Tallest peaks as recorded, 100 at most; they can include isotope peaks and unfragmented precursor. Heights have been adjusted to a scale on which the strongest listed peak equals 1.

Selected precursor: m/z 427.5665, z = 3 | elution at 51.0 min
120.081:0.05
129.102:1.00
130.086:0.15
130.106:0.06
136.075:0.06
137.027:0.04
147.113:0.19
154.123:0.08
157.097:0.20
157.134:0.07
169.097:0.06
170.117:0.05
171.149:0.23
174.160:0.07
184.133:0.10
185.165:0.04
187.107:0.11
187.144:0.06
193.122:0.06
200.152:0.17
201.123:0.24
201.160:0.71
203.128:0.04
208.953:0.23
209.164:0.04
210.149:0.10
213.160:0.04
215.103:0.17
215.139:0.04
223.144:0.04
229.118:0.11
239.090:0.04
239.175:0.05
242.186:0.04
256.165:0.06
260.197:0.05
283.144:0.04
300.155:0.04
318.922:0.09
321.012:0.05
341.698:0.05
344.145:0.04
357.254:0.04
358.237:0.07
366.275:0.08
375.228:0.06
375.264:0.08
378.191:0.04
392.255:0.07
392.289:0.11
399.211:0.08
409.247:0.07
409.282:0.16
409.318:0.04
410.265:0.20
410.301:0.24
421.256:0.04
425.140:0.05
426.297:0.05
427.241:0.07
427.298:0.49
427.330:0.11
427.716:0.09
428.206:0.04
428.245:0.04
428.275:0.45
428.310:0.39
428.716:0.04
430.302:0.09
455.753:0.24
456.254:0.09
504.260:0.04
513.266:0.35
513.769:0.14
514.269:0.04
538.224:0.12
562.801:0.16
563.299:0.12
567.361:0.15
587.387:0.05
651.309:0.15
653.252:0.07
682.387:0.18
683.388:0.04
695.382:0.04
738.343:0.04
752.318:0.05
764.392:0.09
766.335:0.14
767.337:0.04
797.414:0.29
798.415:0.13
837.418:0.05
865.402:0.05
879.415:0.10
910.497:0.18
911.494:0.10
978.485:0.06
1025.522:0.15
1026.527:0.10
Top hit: GVVDLDDHGLIK
Match confidence: 0.99
Theoretical neutral mass: 1279.6772 Da
Error: +0.4 ppm
Explained intensity: 39%
Bonds covered: 10 of 11
Observed mass: 1279.678 Da
Order not shown by the fragments: G1-V2
Explained peaks:
y1: 147.11
y2: 260.20
y3(2+): 187.14
y4: 430.30
y5: 567.36
y6: 682.39
y6(2+): 341.70
y7: 797.41
y7(2+): 399.21
y8: 910.50
y8(2+): 455.75
y9: 1025.52
y9(2+): 513.27
y10(2+): 562.80
b2: 157.10
b3: 256.17
y1-17: 130.09
y2-18: 242.19
y9-18(2+): 504.26
a2: 129.10
int. DLD: 344.15
int. HGLI: 421.26
int. DDHG: 425.14
a2 iso1: 130.11
y8(2+) iso1: 456.25
y9(2+) iso1: 513.77
y9(2+) iso2: 514.27
y10(2+) iso1: 563.30
y6 iso1: 683.39
y7 iso1: 798.42
y8 iso1: 911.49
y9 iso1: 1026.53

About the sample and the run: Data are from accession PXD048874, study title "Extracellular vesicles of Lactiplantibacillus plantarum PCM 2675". The sample: organism: Lactiplantibacillus plantarum; strain: PCM 2675; material: extracellular vesicles; medium: MRS agar. Peptides were produced with trypsin as the protease. Mass spectrometer used: Q Exactive HF.